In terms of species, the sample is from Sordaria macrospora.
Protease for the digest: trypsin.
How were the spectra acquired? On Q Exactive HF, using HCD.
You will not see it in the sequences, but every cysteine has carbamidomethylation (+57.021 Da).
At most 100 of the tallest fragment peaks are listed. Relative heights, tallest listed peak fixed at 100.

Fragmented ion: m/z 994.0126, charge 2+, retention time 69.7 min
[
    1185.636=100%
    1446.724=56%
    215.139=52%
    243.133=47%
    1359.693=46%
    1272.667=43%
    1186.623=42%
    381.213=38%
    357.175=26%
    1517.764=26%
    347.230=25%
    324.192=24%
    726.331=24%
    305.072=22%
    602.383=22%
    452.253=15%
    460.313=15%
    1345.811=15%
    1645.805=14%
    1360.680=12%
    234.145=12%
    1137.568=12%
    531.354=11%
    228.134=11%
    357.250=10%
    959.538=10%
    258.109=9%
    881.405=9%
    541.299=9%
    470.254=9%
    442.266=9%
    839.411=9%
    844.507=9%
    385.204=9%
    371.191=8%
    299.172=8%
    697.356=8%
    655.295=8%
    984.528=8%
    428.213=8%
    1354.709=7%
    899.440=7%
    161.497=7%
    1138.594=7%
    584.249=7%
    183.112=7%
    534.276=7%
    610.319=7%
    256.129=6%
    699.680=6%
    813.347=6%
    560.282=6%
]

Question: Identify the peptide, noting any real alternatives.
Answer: EIVGAASSSPEDLEAAILSK
Certainty: 99%
Competing matches: none

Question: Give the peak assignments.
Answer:
| m/z | ion |
|---|---|
| 234.145 | y2+ |
| 347.230 | y3+ |
| 460.313 | y4+ |
| 531.354 | y5+ |
| 602.383 | y6+ |
| 844.507 | y8+ |
| 959.538 | y9+ |
| 1185.636 | y11+ |
| 1272.667 | y12+ |
| 1359.693 | y13+ |
| 1446.724 | y14+ |
| 1517.764 | y15+ |
| 1645.805 | y17+ |
| 243.133 | b2+ |
| 470.254 | b5+ |
| 541.299 | b6+ |
| 899.440 | b10+ |
| 324.192 | b3-H2O+ |
| 381.213 | b4-H2O+ |
| 452.253 | b5-H2O+ |
| 610.319 | b7-H2O+ |
| 697.356 | b8-H2O+ |
| 215.139 | a2+ |
| 442.266 | a5+ |
| 228.134 | internal-VGA |
| 299.172 | internal-VGAA |
| 385.204 | internal-LEAA |
| 655.295 | internal-PEDLEA |

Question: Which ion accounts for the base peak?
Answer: The ion y11+ accounts for m/z 1185.636: the last 11 residues (PEDLEAAILSK), charge 1+.

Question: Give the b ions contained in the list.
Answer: b2, b5, b6 and b10.